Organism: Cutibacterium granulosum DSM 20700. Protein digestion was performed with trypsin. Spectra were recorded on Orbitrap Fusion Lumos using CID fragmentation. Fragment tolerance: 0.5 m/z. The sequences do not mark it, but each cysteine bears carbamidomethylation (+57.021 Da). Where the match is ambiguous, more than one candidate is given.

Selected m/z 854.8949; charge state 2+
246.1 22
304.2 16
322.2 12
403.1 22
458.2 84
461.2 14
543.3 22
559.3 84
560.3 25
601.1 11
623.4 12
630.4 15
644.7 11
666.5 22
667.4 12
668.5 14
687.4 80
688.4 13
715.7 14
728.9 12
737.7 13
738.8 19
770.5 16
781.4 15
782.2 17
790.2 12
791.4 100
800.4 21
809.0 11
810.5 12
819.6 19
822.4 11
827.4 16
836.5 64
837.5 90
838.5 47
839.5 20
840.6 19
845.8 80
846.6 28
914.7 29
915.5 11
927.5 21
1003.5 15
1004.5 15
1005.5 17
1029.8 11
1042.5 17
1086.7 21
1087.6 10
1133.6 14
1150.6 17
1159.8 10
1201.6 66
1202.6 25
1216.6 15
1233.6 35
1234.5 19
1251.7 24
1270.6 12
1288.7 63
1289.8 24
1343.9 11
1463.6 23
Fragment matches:
246.1 → y(2)
458.2 → y(4)
559.3 → y(5)
630.4 → y(6)
687.4 → y(7)
800.4 → y(8)
914.7 → y(9)
1029.8 → y(10)
1086.7 → y(11)
1201.6 → y(12)
1288.7 → y(13)
322.2 → b(3)
623.4 → b(6)
1150.6 → b(12)
1251.7 → b(13)
1463.6 → b(15)
1270.6 → y(13)-18
304.2 → b(3)-18
403.1 → b(4)-18
1004.5 → b(10)-18
1005.5 → b(10)-17
1133.6 → b(12)-17
1233.6 → b(13)-18
845.8 → prec-18^2
560.3 → y(5) iso1
688.4 → y(7) iso1
915.5 → y(9) iso1
1087.6 → y(11) iso1
1202.6 → y(12) iso1
1234.5 → b(13)-18 iso1
1289.8 → y(13) iso1
Call: YASVSN[+0.9840]GDNLGATPDAR (98%)
Molecular formula: C70H109N21O29
Intensity explained: 55%
Bond coverage: 12 of 16
Measured neutral mass: 1707.775 Da